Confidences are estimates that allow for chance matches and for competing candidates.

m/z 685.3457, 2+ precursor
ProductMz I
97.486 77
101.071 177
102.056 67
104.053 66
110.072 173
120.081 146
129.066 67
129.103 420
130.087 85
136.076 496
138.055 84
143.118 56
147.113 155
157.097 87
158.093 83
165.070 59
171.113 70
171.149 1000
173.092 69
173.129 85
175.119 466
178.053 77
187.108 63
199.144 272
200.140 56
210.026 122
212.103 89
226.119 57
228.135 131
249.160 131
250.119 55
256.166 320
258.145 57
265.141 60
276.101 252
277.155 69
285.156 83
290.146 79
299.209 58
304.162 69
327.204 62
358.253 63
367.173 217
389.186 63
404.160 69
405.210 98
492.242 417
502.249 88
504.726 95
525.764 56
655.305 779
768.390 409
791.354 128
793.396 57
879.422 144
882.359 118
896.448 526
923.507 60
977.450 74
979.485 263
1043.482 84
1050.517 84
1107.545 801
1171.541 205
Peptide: VVGAM(+15.99)QLYSTER
Reliability: firm, 99%
Modified residues: oxidation on M5 | Precursor mass error: +4.4 ppm | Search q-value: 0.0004 | Stretches of unproven order: none
Marked peaks: 175.119 y1, 304.162 y2, 405.210 y3, 492.242 y4, 655.305 y5, 768.390 y6, 896.448 y7, 1043.482 y8, 1171.541 y10, 199.144 b2, 256.166 b3, 327.204 b4, 158.093 y1-NH3, 879.422 y7-NH3, 979.485 y8-CH4SO, 1050.517 y9-CH4SO, 1107.545 y10-CH4SO, 171.149 a2, 299.209 a4, 129.066 GA internal, 129.103 VG-CO internal, 157.097 VG internal, 228.135 VGA internal, 249.160 LY-CO internal, 276.101 M(+15.99)Q internal, 277.155 LY internal, 389.186 M(+15.99)QL internal, 404.160 GAM(+15.99)Q internal, 101.071 Q immonium, 102.056 E immonium, 104.053 M immonium, 136.076 Y immonium

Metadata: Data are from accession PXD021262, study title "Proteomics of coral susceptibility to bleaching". Proteins were digested with trypsin. Instrument: Q Exactive (fragmentation by HCD).